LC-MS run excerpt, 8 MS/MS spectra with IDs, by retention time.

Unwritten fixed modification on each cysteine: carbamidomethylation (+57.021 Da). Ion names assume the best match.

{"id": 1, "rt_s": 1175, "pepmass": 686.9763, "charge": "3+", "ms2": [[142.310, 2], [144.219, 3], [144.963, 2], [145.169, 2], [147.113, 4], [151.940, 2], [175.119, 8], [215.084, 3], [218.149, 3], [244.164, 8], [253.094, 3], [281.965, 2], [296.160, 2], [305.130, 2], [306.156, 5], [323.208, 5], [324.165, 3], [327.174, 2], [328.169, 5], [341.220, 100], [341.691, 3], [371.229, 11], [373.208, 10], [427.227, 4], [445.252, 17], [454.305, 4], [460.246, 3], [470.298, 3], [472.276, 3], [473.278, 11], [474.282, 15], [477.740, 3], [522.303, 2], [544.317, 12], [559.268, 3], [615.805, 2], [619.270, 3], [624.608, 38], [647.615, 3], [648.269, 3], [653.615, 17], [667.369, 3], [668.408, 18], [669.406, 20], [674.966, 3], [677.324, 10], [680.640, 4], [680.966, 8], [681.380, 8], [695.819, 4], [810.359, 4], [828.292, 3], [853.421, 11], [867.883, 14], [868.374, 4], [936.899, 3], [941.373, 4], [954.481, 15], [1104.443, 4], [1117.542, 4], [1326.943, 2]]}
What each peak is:
624.608: y16 3+
653.615: y17 3+
445.252: y4
954.481: y9
867.883: y15 2+
544.317: y5
853.421: y8
680.966: precursor-NH3 3+
681.380: y6
175.119: y1
306.156: b3-H2O
680.640: precursor-H2O 3+
941.373: b8
695.819: y12 2+
1117.542: y10
810.359: y14 2+
1104.443: b9
477.740: y9 2+
828.292: b7
324.165: b3
559.268: y10 2+
615.805: y11 2+
Matches:
1. VSHDNDCLYTGDHVGNVR via the M+1 peak, 0.99
PTMs: only the fixed ones | Protein match: Uncharacterized protein (PSYICH_LOCUS9059, A0A9P0CU43)

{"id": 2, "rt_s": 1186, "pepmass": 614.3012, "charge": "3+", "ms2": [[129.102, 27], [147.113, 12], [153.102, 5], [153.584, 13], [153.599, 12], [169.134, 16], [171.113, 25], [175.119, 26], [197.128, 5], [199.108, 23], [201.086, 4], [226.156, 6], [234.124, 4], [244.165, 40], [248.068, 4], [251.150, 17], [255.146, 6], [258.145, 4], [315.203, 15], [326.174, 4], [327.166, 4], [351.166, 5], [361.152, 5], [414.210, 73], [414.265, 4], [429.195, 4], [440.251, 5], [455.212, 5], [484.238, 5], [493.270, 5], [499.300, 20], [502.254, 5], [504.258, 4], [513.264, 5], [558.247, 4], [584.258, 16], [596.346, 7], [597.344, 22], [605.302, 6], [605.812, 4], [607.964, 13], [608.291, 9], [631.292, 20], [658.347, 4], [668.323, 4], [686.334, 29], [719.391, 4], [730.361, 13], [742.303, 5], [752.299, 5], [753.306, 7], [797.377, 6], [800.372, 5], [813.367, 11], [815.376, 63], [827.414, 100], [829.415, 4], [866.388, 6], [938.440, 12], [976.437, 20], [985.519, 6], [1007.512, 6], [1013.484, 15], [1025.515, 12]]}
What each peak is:
827.414: y7
414.210: y7 2+
815.376: b7
244.165: y2
686.334: b6
129.102: y1-H2O
171.113: PT-CO internal
199.108: PT internal
631.292: y5
584.258: PVEEE internal
169.134: PV-CO internal
1013.484: b9
607.964: precursor-H2O 3+
730.361: y6
147.113: y1
1025.515: y9
608.291: precursor-NH3 3+
1007.512: y9-H2O
226.156: y2-H2O
605.302: b11 2+
455.212: PVEE internal
484.238: y4-H2O
502.254: y4
197.128: PV internal
513.264: y9 2+
504.258: y9-H2O 2+
668.323: b6-H2O
258.145: b2
201.086: EA internal
429.195: EVEA internal
Matches:
1. KEEVEAEPTPVEEEPK via the M+1 peak, 0.99
PTMs: none | Protein match: Hyaluronan/mRNA-binding protein domain-containing protein (PSYICH_LOCUS4431, A0A9P0CR68)

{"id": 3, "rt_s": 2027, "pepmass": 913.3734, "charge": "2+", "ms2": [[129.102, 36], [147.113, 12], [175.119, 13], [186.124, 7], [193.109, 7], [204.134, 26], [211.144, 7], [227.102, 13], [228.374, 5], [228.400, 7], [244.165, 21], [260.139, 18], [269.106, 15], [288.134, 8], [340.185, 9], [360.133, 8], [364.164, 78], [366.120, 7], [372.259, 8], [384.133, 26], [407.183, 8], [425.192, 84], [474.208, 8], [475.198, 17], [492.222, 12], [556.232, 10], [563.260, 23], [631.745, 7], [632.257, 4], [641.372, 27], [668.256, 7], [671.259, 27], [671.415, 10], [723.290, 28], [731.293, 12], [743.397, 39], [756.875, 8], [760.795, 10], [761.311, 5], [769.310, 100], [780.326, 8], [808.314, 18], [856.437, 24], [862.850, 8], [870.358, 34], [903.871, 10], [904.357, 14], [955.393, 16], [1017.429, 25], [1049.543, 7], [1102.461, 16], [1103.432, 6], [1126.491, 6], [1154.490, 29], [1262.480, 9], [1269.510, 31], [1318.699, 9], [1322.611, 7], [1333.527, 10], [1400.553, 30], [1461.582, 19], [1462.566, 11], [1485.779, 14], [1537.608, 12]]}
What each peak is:
769.310: y12 2+
425.192: b3
364.164: y3
129.102: y1-H2O
870.358: y7
1269.510: y10
1400.553: y11
1154.490: y9
723.290: y6
671.259: b5
384.133: HMD internal
204.134: y2
1017.429: y8
563.260: y5
1461.582: b11
260.139: a2
808.314: b6
475.198: y4-NH3
955.393: b7
1102.461: b8
269.106: HM internal
904.357: precursor-NH3 2+
1537.608: y12
731.293: b11 2+
147.113: y1
492.222: y4
903.871: precursor-H2O 2+
1333.527: b10
556.232: b4
760.795: y12-NH3 2+
1262.480: b9
360.133: CAQ internal
780.326: a6
407.183: b3-H2O
288.134: b2
186.124: y2-H2O
631.745: b9 2+
Matches:
1. TWHMDHFFCAQCGK via the M+1 peak, 0.99
PTMs: only the fixed ones | Protein match: LIM zinc-binding domain-containing protein (PSYICH_LOCUS10856, A0A9P0GD05)

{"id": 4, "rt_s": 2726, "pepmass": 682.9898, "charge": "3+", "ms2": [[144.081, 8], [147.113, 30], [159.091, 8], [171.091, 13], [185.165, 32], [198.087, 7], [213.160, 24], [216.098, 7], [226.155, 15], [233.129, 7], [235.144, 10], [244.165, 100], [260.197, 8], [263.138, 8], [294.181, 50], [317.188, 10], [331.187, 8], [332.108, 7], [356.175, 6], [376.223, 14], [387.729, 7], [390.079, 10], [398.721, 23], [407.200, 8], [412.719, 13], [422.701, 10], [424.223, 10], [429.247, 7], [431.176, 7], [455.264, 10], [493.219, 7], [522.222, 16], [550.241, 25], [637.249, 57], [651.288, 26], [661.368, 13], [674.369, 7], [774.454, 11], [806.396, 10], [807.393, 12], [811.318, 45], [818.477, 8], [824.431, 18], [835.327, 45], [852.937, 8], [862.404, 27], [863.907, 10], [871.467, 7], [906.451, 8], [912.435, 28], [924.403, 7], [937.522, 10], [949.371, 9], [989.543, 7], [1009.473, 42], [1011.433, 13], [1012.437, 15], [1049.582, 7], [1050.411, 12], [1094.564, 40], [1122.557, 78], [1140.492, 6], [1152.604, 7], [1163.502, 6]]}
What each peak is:
811.318: y7
185.165: a2
651.288: y6
550.241: y5
213.160: b2
1012.437: y9 isotope
376.223: b3
1011.433: y9
807.393: b7 isotope
806.396: b7
493.219: y4
924.403: y8
Matches:
1. IVYVSDEVQSICTGACSR via the M+3 peak, 0.98
PTMs: only the fixed ones | Protein match: Pyruvate kinase (PSYICH_LOCUS8214, A0A9P0GF63)

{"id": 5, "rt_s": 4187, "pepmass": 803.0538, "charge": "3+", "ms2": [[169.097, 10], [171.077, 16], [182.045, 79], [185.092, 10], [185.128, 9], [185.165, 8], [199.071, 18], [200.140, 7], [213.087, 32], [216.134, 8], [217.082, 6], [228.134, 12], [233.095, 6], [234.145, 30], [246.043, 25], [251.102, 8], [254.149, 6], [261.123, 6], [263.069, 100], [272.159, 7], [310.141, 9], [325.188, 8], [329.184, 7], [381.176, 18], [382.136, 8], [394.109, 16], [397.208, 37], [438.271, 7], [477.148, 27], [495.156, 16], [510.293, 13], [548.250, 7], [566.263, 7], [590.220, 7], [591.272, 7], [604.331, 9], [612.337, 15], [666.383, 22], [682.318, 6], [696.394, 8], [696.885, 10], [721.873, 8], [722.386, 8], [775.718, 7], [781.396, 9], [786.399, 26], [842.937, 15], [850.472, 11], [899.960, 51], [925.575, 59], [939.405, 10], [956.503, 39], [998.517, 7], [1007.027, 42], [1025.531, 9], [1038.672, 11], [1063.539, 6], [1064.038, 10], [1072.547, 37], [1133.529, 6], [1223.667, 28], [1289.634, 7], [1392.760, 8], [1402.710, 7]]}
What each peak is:
263.069: b2
899.960: y15 2+
1007.027: y17 2+
956.503: y16 2+
1072.547: y18 2+
397.208: y3
234.145: y2
477.148: b4-H2O
786.399: y13 2+
666.383: y6
199.071: b2-CH4SO
495.156: b4
394.109: b3
842.937: y14 2+
510.293: y4
228.134: IN internal
1064.038: y18-NH3 2+
1025.531: y9
721.873: y12 2+
251.102: YS internal
216.134: y2-H2O
998.517: y17-NH3 2+
200.140: IN-CO internal
329.184: TIN internal
233.095: MT internal
1063.539: y18-H2O 2+
Matches:
1. DM(+15.99)MTINIEFNRPFDGVIYSK via the M+1 peak, 0.99
PTMs: oxidation on M2 | Protein match: ZP domain-containing protein (PSYICH_LOCUS11444, A0A9P0D5U5)

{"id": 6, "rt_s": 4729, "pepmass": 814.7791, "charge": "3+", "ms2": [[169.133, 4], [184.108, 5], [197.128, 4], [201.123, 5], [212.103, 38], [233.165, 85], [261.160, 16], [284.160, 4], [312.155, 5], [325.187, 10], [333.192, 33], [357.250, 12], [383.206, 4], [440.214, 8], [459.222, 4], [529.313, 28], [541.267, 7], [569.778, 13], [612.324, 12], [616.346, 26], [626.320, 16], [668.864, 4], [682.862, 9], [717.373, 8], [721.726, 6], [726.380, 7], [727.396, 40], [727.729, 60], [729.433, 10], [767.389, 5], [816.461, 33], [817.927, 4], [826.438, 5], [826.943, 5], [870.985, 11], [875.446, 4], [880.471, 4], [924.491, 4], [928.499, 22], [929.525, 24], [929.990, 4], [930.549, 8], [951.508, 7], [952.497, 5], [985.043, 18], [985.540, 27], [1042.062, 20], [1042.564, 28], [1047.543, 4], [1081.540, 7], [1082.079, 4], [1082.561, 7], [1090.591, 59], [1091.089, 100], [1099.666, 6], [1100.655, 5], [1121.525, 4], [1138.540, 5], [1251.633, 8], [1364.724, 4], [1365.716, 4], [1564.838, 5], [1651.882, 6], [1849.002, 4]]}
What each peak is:
1091.089: y19 2+ isotope
233.165: a2
727.729: y19 3+ isotope
1090.591: y19 2+
727.396: y19 3+
212.103: PN internal
816.461: y7
333.192: y2
529.313: y4
1042.564: y18 2+ isotope
985.540: y17 2+ isotope
616.346: y5
928.499: y16 2+
1042.062: y18 2+
985.043: y17 2+
261.160: b2
870.985: y15 2+
325.187: IPN internal
729.433: y6
440.214: PNID internal
1081.540: b9-H2O
201.123: LS internal
184.108: PN-CO internal
1082.079: y19-NH3 2+
197.128: PV internal
169.133: PV-CO internal
383.206: PVW internal
284.160: SPV internal
Matches:
1. FIPNIDQDRLEGLLSISPVWK via the M+2 peak, 0.98
PTMs: none | Protein match: Dipeptidyl peptidase 3 (PSYICH_LOCUS7963, A0A9P0CVY9)

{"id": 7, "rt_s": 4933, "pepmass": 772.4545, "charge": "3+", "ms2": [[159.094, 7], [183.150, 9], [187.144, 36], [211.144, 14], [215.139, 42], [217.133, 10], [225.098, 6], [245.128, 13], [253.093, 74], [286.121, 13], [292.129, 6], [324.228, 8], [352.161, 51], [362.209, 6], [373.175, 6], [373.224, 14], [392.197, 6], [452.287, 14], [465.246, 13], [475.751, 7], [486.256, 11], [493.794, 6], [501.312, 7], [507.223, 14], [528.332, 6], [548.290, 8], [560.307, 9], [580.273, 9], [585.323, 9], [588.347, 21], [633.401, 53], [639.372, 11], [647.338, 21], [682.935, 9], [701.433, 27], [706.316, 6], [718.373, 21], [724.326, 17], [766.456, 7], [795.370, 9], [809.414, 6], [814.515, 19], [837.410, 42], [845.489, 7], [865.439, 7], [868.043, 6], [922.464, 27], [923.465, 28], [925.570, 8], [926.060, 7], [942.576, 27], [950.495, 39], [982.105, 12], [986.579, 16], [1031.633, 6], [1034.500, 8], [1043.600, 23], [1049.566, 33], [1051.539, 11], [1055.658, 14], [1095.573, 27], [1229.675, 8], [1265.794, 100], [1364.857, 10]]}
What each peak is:
1265.794: y11
253.093: b2
633.401: y11 2+
352.161: b3
837.410: b8
950.495: b9
1049.566: b10
701.433: y6
942.576: y8
588.347: y5
814.515: y7
724.326: b7
211.144: PL internal
373.224: y3
452.287: PLLQ internal
1055.658: y9
465.246: b4
982.105: y18 2+
1364.857: y12
682.935: y12 2+
580.273: b5
183.150: PL-CO internal
324.228: PLL internal
475.751: b9 2+
501.312: y4
1031.633: y19 2+
373.175: LDSG internal
528.332: y9 2+
706.316: b7-H2O
225.098: a2
809.414: a8
868.043: y16 2+
Matches:
1. DHVLDSGILVPLLQILSKPTR via the M+1 peak, 0.99
PTMs: none | Protein match: Importin subunit alpha (PSYICH_LOCUS14783, A0A9P0GI08)

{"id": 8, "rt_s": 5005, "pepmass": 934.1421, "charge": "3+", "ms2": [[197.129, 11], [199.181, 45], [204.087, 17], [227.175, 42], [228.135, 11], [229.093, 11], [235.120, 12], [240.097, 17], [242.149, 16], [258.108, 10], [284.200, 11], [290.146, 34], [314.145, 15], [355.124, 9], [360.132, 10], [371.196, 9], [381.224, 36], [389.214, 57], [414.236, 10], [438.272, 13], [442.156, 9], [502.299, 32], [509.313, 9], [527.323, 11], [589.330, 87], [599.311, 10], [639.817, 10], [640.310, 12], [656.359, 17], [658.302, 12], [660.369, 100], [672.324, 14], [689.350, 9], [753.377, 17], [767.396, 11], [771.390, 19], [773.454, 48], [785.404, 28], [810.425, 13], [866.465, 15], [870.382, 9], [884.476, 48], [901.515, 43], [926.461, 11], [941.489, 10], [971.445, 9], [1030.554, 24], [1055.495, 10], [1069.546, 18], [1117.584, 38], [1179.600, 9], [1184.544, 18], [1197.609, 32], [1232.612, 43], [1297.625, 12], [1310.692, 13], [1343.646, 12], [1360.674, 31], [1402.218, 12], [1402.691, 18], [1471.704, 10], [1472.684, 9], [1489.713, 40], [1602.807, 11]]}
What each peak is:
660.369: y6
589.330: y5
389.214: y3
884.476: b9
773.454: y7
199.181: a2
1232.612: y11
901.515: y8
227.175: b2
1489.713: y13
1117.584: y10
290.146: y2
502.299: y4
1197.609: b12
1360.674: y12
785.404: b8
1030.554: y9
1069.546: b11
240.097: EQ-H2O internal
656.359: b7
242.149: QI internal
314.145: GQQ internal
866.465: b9-H2O
672.324: y12-NH3 2+
438.272: b5-H2O
1310.692: b13
1343.646: y25 2+
1602.807: y14
284.200: b3
767.396: b8-H2O
527.323: b6
258.108: EQ internal
941.489: b10
1471.704: y13-H2O
1472.684: y13-NH3
1179.600: b12-H2O
371.196: QIE internal
509.313: b6-H2O
Matches:
1. ILGATAEEVGQQIEQDSEQLASIVDR via the M+1 peak, 0.99
PTMs: none | Protein match: Replication protein A subunit (PSYICH_LOCUS6886, A0A9P0GDS2)

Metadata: The specimen is from Psylliodes chrysocephalus. Protease: trypsin. For these measurements the instrument was Q Exactive and fragmentation was done by HCD.